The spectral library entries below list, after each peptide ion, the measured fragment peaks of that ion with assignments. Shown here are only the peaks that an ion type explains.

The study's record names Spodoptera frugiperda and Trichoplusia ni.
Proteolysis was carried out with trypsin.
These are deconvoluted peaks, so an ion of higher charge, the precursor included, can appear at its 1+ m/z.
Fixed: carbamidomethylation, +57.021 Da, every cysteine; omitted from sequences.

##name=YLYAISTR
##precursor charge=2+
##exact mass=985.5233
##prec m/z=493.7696
Mass & Abundance & Ion \\
136.076 & 50 & immonium Y \\
175.119 & 6 & y1 \\
207.113 & 5 & internal YA-CO \\
235.109 & 5 & internal YA \\
249.160 & 45 & a2 \\
276.167 & 1 & y2 \\
277.156 & 15 & b2 \\
346.177 & 5 & y3-NH3 \\
440.221 & 2 & b3 \\
476.284 & 17 & y4 \\
547.321 & 31 & y5 \\
710.384 & 100 & y6 \\
823.472 & 13 & y7 \\
Reliability: 99%

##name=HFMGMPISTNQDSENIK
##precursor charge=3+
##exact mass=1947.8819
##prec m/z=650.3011
Mass & Abundance & Ion \\
129.102 & 1 & y1-H2O \\
130.086 & 4 & y1-NH3 \\
147.112 & 6 & y1 \\
171.076 & 2 & internal ST-H2O \\
189.088 & 1 & internal ST \\
201.124 & 1 & internal IS \\
216.098 & 2 & internal TN \\
217.081 & 2 & internal SE \\
243.108 & 2 & internal NQ \\
257.139 & 5 & a2 \\
260.197 & 3 & y2 \\
280.165 & 5 & internal PIS-H2O \\
285.135 & 9 & b2 \\
298.176 & 2 & internal PIS \\
331.122 & 2 & internal QDS \\
374.241 & 6 & y3 \\
398.164 & 4 & b3-H2O \\
473.197 & 19 & b4 \\
604.238 & 100 & b5 \\
687.326 & 1 & y6-H2O \\
701.289 & 5 & b6 \\
705.343 & 21 & y6 \\
786.381 & 4 & a7 \\
814.372 & 15 & b7 \\
816.375 & 14 & y7-NH3 \\
833.407 & 14 & y7 \\
883.398 & 7 & b8-H2O \\
930.419 & 7 & y8-NH3 \\
947.445 & 16 & y8 \\
1048.484 & 10 & y9 \\
1118.499 & 11 & y10-NH3 \\
1135.517 & 24 & y10 \\
Reliability: 99%

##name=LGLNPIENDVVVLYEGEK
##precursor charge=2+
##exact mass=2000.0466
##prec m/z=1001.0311
Mass & Abundance & Ion \\
171.113 & 12 & b2 \\
212.103 & 24 & internal NP \\
228.135 & 24 & internal LN \\
284.196 & 8 & b3 \\
285.157 & 15 & internal GLN \\
325.188 & 28 & internal LNP \\
333.177 & 40 & y3 \\
340.188 & 12 & internal PIE \\
398.240 & 27 & b4 \\
444.209 & 13 & y4-H2O \\
454.228 & 12 & internal NPIE \\
462.220 & 32 & y4 \\
478.266 & 11 & b5-NH3 \\
495.289 & 13 & b5 \\
569.256 & 10 & internal PIEND \\
591.350 & 11 & b6-NH3 \\
625.285 & 70 & y5 \\
668.325 & 26 & internal PIENDV \\
738.370 & 79 & y6 \\
837.434 & 74 & y7 \\
936.507 & 47 & y8 \\
1035.569 & 23 & y9 \\
1150.598 & 26 & y10 \\
1264.632 & 50 & y11 \\
1375.679 & 14 & y12-H2O \\
1393.687 & 100 & y12 \\
1506.762 & 25 & y13 \\
1603.829 & 37 & y14 \\
1717.845 & 9 & y15 \\
Reliability: 99%

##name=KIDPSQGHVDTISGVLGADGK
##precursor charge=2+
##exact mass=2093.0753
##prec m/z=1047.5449
Mass & Abundance & Ion \\
129.102 & 16 & y1-H2O \\
204.135 & 79 & y2 \\
319.162 & 48 & y3 \\
357.213 & 61 & b3 \\
390.194 & 18 & y4 \\
447.221 & 100 & y5 \\
507.234 & 19 & internal PSQGH \\
560.304 & 64 & y6 \\
606.301 & 20 & internal PSQGHV \\
716.394 & 26 & y8 \\
718.365 & 27 & b14 2+ \\
767.892 & 18 & b15 2+ \\
803.430 & 49 & y9 \\
869.451 & 88 & y18 2+ \\
926.945 & 18 & y19 2+ \\
1017.564 & 25 & y11 \\
1077.526 & 34 & b10 \\
1132.581 & 54 & y12 \\
1178.573 & 16 & b11 \\
1231.631 & 19 & y13 \\
1291.674 & 14 & b12 \\
1425.752 & 36 & y15 \\
1534.776 & 52 & b15 \\
1737.888 & 20 & y18 \\
Reliability: 99%

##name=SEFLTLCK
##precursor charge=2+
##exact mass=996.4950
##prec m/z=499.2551
Mass & Abundance & Ion \\
120.081 & 44 & immonium F \\
129.103 & 15 & y1-H2O \\
130.086 & 4 & y1-NH3 \\
133.043 & 4 & immonium C(cam) \\
147.113 & 10 & y1 \\
189.087 & 75 & a2 \\
215.139 & 4 & internal LT \\
217.082 & 64 & b2 \\
233.165 & 15 & internal FL-CO \\
261.160 & 8 & internal FL \\
274.122 & 6 & internal LC \\
289.133 & 6 & y2-H2O \\
290.115 & 2 & y2-NH3 \\
307.144 & 59 & y2 \\
344.196 & 8 & internal FLT-H2O \\
362.207 & 10 & internal FLT \\
364.151 & 14 & b3 \\
375.170 & 5 & internal TLC \\
382.211 & 5 & y6-H2O 2+ \\
420.227 & 24 & y3 \\
503.266 & 2 & y4-H2O \\
521.276 & 74 & y4 \\
560.272 & 2 & b5-H2O \\
616.343 & 4 & y5-H2O \\
634.359 & 52 & y5 \\
763.415 & 6 & y6-H2O \\
781.428 & 100 & y6 \\
Reliability: 99%